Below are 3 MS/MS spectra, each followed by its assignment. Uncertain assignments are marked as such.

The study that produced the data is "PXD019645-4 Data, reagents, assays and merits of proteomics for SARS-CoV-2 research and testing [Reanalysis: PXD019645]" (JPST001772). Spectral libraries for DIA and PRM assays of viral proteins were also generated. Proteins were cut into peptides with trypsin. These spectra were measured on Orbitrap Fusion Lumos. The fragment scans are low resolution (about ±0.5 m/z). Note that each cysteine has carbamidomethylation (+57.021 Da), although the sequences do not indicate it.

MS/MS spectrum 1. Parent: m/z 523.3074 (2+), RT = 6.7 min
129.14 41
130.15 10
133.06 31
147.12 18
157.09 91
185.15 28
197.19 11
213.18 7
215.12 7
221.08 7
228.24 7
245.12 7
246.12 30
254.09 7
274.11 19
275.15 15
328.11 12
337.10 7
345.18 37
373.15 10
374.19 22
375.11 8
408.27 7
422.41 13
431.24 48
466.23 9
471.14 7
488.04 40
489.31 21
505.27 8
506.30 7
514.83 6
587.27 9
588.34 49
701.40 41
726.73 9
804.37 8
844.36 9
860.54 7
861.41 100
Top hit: ALCLVDVKK
Assignment confidence: almost certain, 99%
PTMs: only the fixed ones
Molecular formula: C46H84N12O13S
Monoisotopic mass: 1044.6002 Da
Explained intensity: 73%
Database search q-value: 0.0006
Observed mass: 1044.600 Da
Marked peaks: {"y1-H2O": 129.14, "y1": 147.12, "a2": 157.09, "b2": 185.15, "y4++": 245.12, "y2": 275.15, "b3-NH3": 328.11, "b3": 345.18, "y3": 374.19, "y3 isotope": 375.11, "y7-H2O++": 422.41, "y7++": 431.24, "y4-H2O": 471.14, "y8++": 488.04, "y4": 489.31, "y5": 588.34, "y6": 701.40, "y7-NH3": 844.36, "y7": 861.41}

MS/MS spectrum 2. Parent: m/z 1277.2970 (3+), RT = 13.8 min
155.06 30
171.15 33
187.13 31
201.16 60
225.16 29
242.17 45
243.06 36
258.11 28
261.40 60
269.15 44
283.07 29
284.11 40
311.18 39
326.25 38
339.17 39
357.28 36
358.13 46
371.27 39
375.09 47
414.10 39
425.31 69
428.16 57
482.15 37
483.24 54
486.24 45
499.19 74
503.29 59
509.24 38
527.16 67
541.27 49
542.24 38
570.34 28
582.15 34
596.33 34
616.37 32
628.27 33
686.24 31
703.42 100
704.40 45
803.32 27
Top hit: VGEAGLLSVDCSEAGPGALGLEAVSDSGTKAEVSIQNNK
Assignment confidence: about even, 60%
Observed mass: 3828.869 Da
Marked peaks: {"a3": 258.11, "b4 or y3-H2O": 357.28, "y3": 375.09, "b5": 414.10, "y4": 503.29, "b6": 527.16, "y5": 616.37, "y6": 703.42, "y6 isotope": 704.40}

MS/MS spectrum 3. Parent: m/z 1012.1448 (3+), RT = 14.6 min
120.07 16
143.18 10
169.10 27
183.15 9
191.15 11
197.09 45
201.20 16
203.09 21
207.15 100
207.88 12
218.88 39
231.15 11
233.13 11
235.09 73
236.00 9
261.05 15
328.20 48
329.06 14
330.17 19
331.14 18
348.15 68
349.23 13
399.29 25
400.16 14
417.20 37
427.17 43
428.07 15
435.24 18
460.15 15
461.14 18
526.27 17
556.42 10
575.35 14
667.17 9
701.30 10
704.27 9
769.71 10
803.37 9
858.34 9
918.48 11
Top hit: SFISMEVPVMVVNGKDDMHDVEDELAK
Assignment confidence: highly likely, 90%
PTMs: none
Molecular formula: C130H208N32O45S3
Monoisotopic mass: 3033.4133 Da
Explained intensity: 44%
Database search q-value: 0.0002
Observed mass: 3033.413 Da
Marked peaks: {"imm. F": 120.07, "a2": 207.15, "b2": 235.09, "b3-H2O": 330.17, "b3": 348.15, "b4-H2O": 417.20, "b4": 435.24, "y4": 460.15, "y5": 575.35, "y6": 704.27, "y7": 803.37, "y15++ or b16-H2O++": 858.34, "y8": 918.48}